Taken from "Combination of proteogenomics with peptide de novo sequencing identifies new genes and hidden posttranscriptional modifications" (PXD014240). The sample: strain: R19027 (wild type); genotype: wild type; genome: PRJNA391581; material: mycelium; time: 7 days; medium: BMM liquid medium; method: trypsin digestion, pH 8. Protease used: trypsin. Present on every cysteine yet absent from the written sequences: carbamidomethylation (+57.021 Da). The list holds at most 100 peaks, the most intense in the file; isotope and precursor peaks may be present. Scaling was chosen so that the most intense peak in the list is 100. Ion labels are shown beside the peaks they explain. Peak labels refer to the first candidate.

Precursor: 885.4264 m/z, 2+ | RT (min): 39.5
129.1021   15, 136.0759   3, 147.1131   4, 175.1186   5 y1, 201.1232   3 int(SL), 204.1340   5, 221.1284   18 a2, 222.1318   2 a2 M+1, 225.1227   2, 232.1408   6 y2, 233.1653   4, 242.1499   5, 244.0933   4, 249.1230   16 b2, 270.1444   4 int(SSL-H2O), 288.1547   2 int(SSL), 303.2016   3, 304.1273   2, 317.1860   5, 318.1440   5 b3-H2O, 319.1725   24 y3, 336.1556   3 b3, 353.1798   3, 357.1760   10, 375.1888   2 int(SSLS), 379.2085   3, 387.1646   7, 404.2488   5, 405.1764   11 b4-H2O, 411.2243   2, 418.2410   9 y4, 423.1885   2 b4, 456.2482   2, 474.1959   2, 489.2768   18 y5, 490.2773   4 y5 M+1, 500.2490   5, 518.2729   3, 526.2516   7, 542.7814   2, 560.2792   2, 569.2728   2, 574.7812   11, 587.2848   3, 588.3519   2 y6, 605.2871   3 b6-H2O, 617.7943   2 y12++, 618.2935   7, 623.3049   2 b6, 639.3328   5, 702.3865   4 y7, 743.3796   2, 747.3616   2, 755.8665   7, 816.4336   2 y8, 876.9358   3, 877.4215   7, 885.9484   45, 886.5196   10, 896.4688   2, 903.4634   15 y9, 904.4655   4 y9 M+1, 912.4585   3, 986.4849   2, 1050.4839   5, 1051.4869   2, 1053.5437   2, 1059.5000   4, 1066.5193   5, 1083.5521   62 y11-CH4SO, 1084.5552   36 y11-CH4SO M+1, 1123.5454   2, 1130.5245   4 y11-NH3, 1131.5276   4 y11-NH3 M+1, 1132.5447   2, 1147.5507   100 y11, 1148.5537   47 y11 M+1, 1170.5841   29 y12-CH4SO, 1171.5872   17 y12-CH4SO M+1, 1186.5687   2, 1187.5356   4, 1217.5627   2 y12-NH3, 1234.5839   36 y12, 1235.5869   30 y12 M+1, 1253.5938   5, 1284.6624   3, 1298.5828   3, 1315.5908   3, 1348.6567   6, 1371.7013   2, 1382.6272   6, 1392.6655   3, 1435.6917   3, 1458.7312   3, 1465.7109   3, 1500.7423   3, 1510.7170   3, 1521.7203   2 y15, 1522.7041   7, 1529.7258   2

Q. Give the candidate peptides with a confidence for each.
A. TFSSLSPM[Oxidation]SNNVAVSGR [0.99]
Likely interfering peptide: IQDVQQM[Oxidation]SSVIDYTK (2+), giving 147.1131: y1, 242.1499: b2, 357.1760: b3, 411.2243: y3, 456.2482: b4, 526.2516: y4, 639.3328: y5, 1059.5000: y9